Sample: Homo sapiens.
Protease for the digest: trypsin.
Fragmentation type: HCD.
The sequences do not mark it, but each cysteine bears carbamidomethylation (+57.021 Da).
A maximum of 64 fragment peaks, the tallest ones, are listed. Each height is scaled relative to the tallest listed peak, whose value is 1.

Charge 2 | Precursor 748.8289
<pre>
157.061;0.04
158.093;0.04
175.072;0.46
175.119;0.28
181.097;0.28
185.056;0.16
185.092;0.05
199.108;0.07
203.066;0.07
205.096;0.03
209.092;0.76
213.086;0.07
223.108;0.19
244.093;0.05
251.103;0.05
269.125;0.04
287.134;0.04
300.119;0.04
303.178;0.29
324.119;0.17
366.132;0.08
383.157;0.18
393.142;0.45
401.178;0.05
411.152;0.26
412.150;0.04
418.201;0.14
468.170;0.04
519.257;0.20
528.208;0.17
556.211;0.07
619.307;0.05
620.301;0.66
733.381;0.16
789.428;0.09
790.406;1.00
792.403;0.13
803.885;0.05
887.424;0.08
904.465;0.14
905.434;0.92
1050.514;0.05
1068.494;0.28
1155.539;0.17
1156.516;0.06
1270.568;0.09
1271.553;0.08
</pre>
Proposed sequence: EPDSYDGITTN[Deamidated]QR - likely, 80%; or EPDSYDGITTNQ[Deamidated]R - long shot, 15%
Protein: Purine nucleoside phosphorylase LACC1 (LACC1, Q8IV20)
Protein positions: 261-273
Protein's organism: Homo sapiens
Annotation (top candidate): 158.09 = y1-NH3 | 175.07 = int. DS-CO | 175.12 = y1 | 185.06 = int. DS-H2O | 185.09 = int. PD-CO | 199.11 = a2 | 203.07 = int. DS | 209.09 = b2-H2O | 213.09 = int. PD | 223.11 = int. SY-CO | 244.09 = int. N[Deamidated]Q | 251.10 = int. SY | 300.12 = int. PDS | 303.18 = y2 | 324.12 = b3-H2O | 366.13 = int. DSY | 401.18 = y3-NH3 | 411.15 = b4-H2O | 418.20 = y3 | 519.26 = y4 | 620.30 = y5 | 733.38 = y6 | 790.41 = y7 | 887.42 = y8-H2O | 905.43 = y8 | 1068.49 = y9 | 1155.54 = y10 | 1270.57 = y11